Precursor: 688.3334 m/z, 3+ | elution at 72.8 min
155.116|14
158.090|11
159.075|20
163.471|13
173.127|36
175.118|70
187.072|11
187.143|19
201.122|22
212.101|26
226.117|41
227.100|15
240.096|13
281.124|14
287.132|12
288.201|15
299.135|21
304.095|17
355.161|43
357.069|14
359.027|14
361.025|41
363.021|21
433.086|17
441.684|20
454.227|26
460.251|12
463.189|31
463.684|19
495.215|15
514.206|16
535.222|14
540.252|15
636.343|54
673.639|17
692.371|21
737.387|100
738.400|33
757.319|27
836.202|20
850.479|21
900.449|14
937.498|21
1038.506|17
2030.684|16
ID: GTPQEVMGDPNSLTGQYLR
Reliability: 90%
Mods: none | Share of listed intensity explained: 44% | Source protein: UvrABC system protein A (uvrA, A0A0K2G7P1) | Organism: Nitrospira moscoviensis | Neutral mass: 2061.978 Da | Order not fixed by the main ion series: G1-T2, P3-N11, G15-Y17
Matched peaks: y1 175.12; y2 288.20; y5 636.34; y6 737.39; y7 850.48; y8 937.50; b2 159.08; y1-NH3 158.09; y8-H2O²⁺ 460.25; b5-H2O 495.22; internal PNS-H2O 281.12; internal TGQ 287.13; internal PNS 299.14; internal MGD 304.10; internal PQE 355.16; internal PQEV 454.23

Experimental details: In terms of species, the sample is from Nitrospira moscoviensis. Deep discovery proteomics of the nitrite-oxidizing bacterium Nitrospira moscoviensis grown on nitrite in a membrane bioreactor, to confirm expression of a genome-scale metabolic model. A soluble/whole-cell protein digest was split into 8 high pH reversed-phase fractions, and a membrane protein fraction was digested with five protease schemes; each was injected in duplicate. Experimental condition: run type: fraction series; strain: M-1; genome: NZ_CP011801.1; material: cells; medium: NOB mineral salts medium with nitrite; setting: membrane bioreactor, steady state; extract: soluble protein fraction, high pH reversed-phase fractionated; fraction: high pH fraction 4. Proteins were digested with trypsin. These spectra were measured on Q Exactive.